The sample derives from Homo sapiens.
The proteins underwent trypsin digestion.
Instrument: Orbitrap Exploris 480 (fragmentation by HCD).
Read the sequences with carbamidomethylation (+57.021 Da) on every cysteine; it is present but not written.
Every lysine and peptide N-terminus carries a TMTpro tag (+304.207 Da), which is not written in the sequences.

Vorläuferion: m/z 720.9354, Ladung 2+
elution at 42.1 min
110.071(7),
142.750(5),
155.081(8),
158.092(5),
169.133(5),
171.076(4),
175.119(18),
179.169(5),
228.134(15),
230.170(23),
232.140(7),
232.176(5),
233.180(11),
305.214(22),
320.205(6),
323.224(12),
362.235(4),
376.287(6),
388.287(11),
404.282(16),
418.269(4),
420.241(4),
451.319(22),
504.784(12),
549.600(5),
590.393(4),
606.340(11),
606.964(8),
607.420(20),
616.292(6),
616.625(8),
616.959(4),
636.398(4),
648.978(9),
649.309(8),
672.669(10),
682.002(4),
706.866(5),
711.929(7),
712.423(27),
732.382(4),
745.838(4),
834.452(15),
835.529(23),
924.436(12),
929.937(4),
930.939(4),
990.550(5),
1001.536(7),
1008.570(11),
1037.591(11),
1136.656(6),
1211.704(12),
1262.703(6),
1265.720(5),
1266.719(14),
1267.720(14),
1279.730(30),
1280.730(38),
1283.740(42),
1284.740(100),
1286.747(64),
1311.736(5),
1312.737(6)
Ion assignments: 451.319 y(1) +K | 607.420 y(2) +R | 835.529 y(4) +LD | 418.269 y(4)^2 | 1037.591 y(6) +SD | 404.282 b(1) +V | 606.340 b(3) +SD | 834.452 b(5) +LD | 990.550 b(6) +R | 590.393 y(2)-NH3 | 376.287 a(1) | 711.929 precursor-H2O^2 | 712.423 precursor-NH3^2 | 305.214 tag ion
First choice: VSDLDRK
How sure: fair
Measured neutral mass: 1439.856 Da